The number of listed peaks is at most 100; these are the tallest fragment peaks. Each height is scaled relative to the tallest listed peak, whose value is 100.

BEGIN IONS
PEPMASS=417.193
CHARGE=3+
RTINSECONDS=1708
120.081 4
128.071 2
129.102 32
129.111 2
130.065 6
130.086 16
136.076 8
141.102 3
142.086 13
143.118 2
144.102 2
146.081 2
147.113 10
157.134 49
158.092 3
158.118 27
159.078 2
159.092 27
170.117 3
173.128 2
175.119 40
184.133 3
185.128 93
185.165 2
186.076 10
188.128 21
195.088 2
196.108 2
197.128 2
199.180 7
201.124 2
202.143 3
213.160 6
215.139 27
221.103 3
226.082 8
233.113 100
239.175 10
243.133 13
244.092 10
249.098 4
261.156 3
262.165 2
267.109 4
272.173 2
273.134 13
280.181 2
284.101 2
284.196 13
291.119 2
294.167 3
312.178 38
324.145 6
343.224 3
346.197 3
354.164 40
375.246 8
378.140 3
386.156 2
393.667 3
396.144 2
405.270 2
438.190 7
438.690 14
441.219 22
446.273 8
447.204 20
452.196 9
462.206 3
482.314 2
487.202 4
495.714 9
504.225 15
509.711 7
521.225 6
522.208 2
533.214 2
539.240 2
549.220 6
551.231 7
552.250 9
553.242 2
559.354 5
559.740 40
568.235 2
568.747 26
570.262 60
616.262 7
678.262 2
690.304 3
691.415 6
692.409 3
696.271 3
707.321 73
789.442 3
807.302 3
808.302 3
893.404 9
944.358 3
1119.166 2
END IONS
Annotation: y1 +R 175.12, y2 +H 312.18, y3 +E 441.22, y4 +E 570.26, y5 +H 707.32, y5 2+ 354.16, y6 +W 893.40, y6 2+ 447.20, y7 2+ +N 504.23, y8 2+ +Q[+0.9840] 568.75, b2 +IQ[+0.9840] 243.13, y1-NH3 158.09, y2-H2O 294.17, y4-H2O 552.25, y6-NH3 2+ 438.69, y7-NH3 2+ 495.71, y8-H2O 2+ 559.74, a2 215.14, int. Q[+0.9840]N 244.09, int. HE-H2O 249.10, int. HE 267.11, int. WH 324.15, int. NWH 438.19, int. HEEH 533.21, imm W 159.09
Assignment: IQ[+0.9840]NWHEEHR - 99%
Modifications: deamidation on Q2; Formula: C54H76N18O17; Theoretical neutral mass: 1248.5636 Da; Bond coverage: 8 of 8; From protein: Radixin (RDX, P35241); Protein positions: 172-180; Protein's organism: Homo sapiens

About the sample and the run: The sample was prepared from Homo sapiens. Recorded for this sample: run type: fraction series; strain: HEK293; material: cells; dose: 250 µg peptide; fraction: 06. Cleavage enzyme: trypsin. How were the ions fragmented? By HCD.